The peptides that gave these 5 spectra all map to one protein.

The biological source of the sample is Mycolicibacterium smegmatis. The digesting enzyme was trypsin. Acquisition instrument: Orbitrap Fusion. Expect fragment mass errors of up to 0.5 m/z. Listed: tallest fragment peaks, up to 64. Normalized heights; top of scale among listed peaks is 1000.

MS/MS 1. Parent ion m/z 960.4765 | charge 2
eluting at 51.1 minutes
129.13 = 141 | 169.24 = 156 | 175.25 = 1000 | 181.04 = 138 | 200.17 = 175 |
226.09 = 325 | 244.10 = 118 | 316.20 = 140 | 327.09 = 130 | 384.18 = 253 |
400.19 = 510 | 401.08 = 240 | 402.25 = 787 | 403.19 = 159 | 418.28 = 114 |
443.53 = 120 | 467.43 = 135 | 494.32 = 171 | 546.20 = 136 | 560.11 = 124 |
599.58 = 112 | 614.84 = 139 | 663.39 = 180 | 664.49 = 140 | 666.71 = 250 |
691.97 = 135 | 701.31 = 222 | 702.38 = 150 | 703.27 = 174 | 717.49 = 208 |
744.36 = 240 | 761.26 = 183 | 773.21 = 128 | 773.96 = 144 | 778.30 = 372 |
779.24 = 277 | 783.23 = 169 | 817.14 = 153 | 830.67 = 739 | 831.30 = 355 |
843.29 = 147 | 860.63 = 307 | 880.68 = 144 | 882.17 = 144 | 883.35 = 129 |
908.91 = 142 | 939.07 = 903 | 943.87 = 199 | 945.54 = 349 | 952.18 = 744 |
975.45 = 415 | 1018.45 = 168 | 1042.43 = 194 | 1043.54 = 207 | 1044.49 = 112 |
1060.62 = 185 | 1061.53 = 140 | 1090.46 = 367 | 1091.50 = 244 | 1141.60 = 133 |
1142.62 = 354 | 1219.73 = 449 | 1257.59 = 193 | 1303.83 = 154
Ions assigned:
* 175.25 = y_1
* 402.25 = y_3
* 830.67 = y_7
* 400.19 = b_4
* 975.45 = b_9
* 1090.46 = b_10
* 945.54 = y_8
* 226.09 = b_3-18
* 860.63 = b_8
* 384.18 = y_3-18
* 1091.50 = b_10 iso1
* 717.49 = y_6 or a_7
* 1043.54 = y_9-17
* 1060.62 = y_9
* 403.19 = y_3 iso1
* 843.29 = b_8-17
* 1061.53 = y_9 iso1
* 244.10 = b_3
* 1044.49 = y_9-17 iso1
Peptide: ATARPTFDDDLVTDQVR
Assignment confidence: 0.99

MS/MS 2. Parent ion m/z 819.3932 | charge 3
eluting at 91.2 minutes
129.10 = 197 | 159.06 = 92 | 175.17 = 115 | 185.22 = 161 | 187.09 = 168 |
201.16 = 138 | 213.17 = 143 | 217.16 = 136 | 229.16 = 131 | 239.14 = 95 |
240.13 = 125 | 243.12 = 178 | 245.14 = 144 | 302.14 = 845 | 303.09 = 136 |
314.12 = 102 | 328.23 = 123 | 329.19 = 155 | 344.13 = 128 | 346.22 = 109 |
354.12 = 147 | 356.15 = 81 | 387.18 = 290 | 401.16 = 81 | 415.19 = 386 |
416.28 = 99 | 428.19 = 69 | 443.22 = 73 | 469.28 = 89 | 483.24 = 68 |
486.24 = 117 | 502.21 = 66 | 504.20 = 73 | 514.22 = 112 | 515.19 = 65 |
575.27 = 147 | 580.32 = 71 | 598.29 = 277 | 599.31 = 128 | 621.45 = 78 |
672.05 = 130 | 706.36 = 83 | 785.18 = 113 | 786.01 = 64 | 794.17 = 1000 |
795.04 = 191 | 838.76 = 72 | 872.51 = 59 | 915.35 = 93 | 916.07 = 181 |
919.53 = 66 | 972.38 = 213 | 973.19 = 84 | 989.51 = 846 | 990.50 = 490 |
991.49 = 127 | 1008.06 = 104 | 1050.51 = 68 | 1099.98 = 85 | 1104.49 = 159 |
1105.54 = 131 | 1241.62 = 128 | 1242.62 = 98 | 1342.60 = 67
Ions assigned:
* 794.17 = y_13^2
* 989.51 = y_8
* 302.14 = b_3
* 990.50 = y_8 iso1
* 415.19 = b_4
* 387.18 = a_4
* 972.38 = y_17^2 or y_8-17
* 187.09 = b_2
* 1104.49 = y_9
* 575.27 = y_5
* 1105.54 = y_9 iso1
* 672.05 = y_11^2
* 1241.62 = y_10
* 486.24 = y_4-18 or a_5
* 175.17 = y_1
* 514.22 = b_5
* 416.28 = b_4 iso1
* 1242.62 = y_10 iso1
* 915.35 = y_16^2
* 159.06 = immonium W
* 706.36 = y_6
* 621.45 = y_10^2
* 504.20 = y_4
* 1342.60 = y_11
Peptide: ADDLVISGVPFTHDPWMASQNR
Assignment confidence: 0.99

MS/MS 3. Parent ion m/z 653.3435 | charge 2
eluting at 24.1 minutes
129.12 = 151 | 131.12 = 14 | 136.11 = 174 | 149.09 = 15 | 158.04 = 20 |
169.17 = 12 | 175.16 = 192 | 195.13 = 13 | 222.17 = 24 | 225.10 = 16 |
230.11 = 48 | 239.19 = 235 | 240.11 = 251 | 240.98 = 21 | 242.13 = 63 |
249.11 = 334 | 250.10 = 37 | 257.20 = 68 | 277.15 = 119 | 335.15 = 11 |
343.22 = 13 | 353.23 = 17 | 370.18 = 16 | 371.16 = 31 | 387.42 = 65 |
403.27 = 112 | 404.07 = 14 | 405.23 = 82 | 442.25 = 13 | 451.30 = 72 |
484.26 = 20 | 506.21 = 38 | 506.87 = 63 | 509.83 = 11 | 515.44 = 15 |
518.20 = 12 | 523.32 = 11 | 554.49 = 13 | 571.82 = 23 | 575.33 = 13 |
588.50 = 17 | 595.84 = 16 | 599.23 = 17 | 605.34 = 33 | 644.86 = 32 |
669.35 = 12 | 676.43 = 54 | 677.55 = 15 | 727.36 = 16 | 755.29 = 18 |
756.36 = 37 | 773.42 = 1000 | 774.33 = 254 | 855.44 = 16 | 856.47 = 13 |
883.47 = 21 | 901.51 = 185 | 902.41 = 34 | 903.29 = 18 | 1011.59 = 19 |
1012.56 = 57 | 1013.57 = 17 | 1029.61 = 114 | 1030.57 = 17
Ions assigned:
* 773.42 = y_7
* 249.11 = a_2
* 774.33 = y_7 iso1
* 175.16 = y_1
* 901.51 = y_8
* 277.15 = b_2
* 1029.61 = y_9
* 403.27 = y_3
* 405.23 = b_3
* 451.30 = y_8^2
* 1012.56 = y_9-17
* 676.43 = y_6
* 756.36 = y_7-17
* 902.41 = y_8 iso1
* 605.34 = y_5
* 571.82 = y_10^2
* 883.47 = y_8-18
* 158.04 = y_1-17
* 1030.57 = y_9 iso1
* 1013.57 = y_9-17 iso1
* 677.55 = y_6 iso1
* 404.07 = y_3 iso1
Peptide: YLQKPASDIDR
Assignment confidence: 0.99

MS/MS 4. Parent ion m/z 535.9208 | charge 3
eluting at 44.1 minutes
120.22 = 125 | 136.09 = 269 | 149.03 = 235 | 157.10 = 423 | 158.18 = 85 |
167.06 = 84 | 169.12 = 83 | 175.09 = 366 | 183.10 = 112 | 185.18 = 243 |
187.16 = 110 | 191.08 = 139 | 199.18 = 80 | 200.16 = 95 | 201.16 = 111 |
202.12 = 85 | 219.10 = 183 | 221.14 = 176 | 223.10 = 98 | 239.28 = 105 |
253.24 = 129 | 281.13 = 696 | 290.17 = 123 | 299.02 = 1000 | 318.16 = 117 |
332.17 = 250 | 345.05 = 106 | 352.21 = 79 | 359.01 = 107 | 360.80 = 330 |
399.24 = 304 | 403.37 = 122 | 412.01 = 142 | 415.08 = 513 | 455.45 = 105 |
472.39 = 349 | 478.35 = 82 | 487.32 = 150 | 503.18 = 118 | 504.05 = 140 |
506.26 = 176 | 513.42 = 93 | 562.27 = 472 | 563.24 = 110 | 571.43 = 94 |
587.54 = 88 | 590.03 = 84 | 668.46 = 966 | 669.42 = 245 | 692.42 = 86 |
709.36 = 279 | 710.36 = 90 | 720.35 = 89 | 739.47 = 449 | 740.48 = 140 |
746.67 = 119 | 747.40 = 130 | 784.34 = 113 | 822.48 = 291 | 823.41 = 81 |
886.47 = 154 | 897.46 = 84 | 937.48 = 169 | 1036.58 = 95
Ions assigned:
* 562.27 = y_4
* 157.10 = y_1-18
* 175.09 = y_1
* 399.24 = y_3
* 822.48 = y_6
* 709.36 = y_5
* 136.09 = immonium Y
* 937.48 = y_7
* 412.01 = y_6^2
* 290.17 = a_3
* 318.16 = b_3
* 784.34 = b_7
* 563.24 = y_4 iso1
* 200.16 = y_3^2
* 1036.58 = y_8
* 710.36 = y_5 iso1
* 587.54 = y_9^2
* 692.42 = y_11-18^2 or y_5-17
* 897.46 = b_8
* 823.41 = y_6 iso1
Peptide: M[+15.9949]GIDHVDIFYSHR
Assignment confidence: 0.99

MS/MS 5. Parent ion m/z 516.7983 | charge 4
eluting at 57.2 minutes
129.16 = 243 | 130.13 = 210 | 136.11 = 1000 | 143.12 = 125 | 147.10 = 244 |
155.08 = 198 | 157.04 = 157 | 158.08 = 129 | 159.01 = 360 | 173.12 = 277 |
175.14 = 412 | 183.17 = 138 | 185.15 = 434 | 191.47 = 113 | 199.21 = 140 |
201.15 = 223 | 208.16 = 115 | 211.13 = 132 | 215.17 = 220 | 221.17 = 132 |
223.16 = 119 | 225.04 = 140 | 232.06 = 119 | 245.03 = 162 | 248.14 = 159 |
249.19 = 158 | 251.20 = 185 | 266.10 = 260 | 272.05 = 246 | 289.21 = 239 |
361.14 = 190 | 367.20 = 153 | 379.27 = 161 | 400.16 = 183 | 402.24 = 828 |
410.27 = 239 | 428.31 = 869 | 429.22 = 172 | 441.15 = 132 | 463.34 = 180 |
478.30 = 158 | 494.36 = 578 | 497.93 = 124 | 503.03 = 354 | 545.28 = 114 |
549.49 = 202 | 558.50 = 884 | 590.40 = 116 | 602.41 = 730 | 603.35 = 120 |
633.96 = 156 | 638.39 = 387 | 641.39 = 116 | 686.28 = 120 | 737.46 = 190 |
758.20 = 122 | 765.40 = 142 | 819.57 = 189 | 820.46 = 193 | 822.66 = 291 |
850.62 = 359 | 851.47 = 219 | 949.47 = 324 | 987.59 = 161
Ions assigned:
* 136.11 = immonium Y
* 558.50 = b_10^2
* 428.31 = b_4
* 402.24 = y_3
* 602.41 = y_5
* 494.36 = b_9^2
* 175.14 = y_1
* 638.39 = b_6
* 850.62 = b_8
* 949.47 = y_8
* 129.16 = a_1
* 289.21 = y_2
* 410.27 = b_4-18
* 851.47 = b_8 iso1
* 737.46 = b_7
* 429.22 = b_4 iso1
* 987.59 = b_9
* 765.40 = y_6
* 603.35 = y_5 iso1
* 641.39 = b_12-18^2
Peptide: RLGTPLVIHQPSYSLLNR
Assignment confidence: 0.99

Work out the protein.
Oxidoreductase, aldo/keto reductase family (MSMEI_6564, I7FNY1).

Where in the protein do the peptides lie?
ADDLVISGVPFTHDPWMASQNR (2-23), MGIDHVDIFYSHR (141-153), RLGTPLVIHQPSYSLLNR (198-215), YLQKPASDIDR (247-257), ATARPTFDDDLVTDQVR (258-274).

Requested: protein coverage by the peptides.
Together they cover 81 out of 356 residues (23%).